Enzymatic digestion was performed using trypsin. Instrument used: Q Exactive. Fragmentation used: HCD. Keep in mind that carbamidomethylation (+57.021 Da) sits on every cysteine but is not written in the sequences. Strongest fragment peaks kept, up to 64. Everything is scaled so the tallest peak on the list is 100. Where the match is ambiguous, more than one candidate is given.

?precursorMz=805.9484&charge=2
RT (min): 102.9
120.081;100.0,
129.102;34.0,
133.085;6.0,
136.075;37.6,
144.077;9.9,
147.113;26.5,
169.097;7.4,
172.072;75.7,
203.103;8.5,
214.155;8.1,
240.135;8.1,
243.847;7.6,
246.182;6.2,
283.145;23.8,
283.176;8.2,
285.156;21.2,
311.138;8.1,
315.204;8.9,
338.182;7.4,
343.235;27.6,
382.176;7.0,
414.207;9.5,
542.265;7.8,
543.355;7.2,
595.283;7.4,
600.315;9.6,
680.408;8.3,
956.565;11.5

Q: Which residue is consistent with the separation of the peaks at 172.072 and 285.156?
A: The spacing comes out at 113.084. That corresponds to leucine or isoleucine (L/I), residue mass 113.084.

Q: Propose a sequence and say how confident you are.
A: [Carbamyl]-QIEQIYLHSLPVK
Match probability: 90%

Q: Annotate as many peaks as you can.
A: {"129.102": "y1-18", "136.075": "Y immonium", "144.077": "a1", "147.113": "y1", "172.072": "b1", "246.182": "y2", "285.156": "b2", "338.182": "internal-LHS", "343.235": "y3", "542.265": "b4", "543.355": "y5", "680.408": "y6", "956.565": "y8"}